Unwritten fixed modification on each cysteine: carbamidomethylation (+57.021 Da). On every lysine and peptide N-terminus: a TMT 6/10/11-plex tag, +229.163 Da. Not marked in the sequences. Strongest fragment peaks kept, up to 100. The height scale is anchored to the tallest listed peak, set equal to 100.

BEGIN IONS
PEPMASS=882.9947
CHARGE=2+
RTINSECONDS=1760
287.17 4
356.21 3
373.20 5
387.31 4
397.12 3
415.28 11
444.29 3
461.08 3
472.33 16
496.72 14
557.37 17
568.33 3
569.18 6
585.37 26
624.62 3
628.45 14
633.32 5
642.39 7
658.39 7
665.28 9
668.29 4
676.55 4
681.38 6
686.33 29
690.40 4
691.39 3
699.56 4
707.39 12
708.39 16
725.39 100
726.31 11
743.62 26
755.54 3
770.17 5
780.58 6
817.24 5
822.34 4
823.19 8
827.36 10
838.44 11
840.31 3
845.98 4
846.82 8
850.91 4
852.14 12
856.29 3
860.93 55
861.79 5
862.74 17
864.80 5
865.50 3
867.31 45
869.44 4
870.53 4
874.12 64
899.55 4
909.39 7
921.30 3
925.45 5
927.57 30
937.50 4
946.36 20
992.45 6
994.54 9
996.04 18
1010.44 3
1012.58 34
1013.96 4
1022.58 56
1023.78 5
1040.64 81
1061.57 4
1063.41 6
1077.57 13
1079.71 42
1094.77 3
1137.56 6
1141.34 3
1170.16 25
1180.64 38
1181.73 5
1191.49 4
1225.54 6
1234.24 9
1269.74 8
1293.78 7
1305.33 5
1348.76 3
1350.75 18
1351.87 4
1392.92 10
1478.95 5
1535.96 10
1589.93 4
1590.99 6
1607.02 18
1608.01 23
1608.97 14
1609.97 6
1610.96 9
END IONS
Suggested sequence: GQGLTGPSLPPGTPTR
Assignment confidence: 99%
Modifications: only the fixed ones; Monoisotopic mass: 1763.9733 Da; Share of listed intensity explained: 58%; Bond coverage: 12 of 15; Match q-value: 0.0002; From protein: Peroxisomal bifunctional enzyme (Ehhadh, Q9DBM2); Organism: Mus musculus; Observed mass: 1763.975 Da; Residues the ladder does not order: P11-T13, P14-T15
Annotated peaks:
| m/z | ion |
|---|---|
| 725.39 | y7 |
| 1040.64 | b9 |
| 874.12 | precursor-H2O++ |
| 1022.58 | y10 |
| 1079.71 | y11 |
| 1180.64 | y12 |
| 1012.58 | a9 |
| 927.57 | b8 |
| 686.33 | b5 |
| 585.37 | b4 |
| 743.62 | b6 |
| 1350.75 | y14 |
| 557.37 | a4 |
| 472.33 | b3 |
| 708.39 | y7-NH3 |
| 628.45 | y6 |
| 707.39 | y7-H2O |
| 838.44 | y8 |
| 415.28 | b2 |
| 726.31 | y7 13C |
| 1392.92 | b13 |
| 658.39 | a5 |
| 1293.78 | y13 |
| 1590.99 | b15 |
| 1137.56 | b10 |
| 1478.95 | y15 |
| 925.45 | y9 |
| 373.20 | y3 |
| 1181.73 | y12 13C |
| 1351.87 | y14 13C |
| 1061.57 | y11-H2O |
| 287.17 | b1 |
| 387.31 | a2 |
| 899.55 | a8 |
| 356.21 | y3-NH3 |
| 568.33 | b4-NH3 |
| 444.29 | a3 |

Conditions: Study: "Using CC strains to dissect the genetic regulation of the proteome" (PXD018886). The material is from Mus musculus. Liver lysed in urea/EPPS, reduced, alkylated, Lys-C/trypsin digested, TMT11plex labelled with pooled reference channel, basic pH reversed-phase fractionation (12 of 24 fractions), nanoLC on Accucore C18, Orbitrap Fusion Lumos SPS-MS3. The sample: material: liver; strain: Collaborative Cross inbred strains (mixed); mixed: 10 Collaborative Cross mice of both sexes plus pooled reference channel. The peptides come from proteins digested with trypsin. Fragmentation by CID; spectra measured on Orbitrap Fusion Lumos. Fragments were measured at unit resolution, so match them within 0.5 m/z.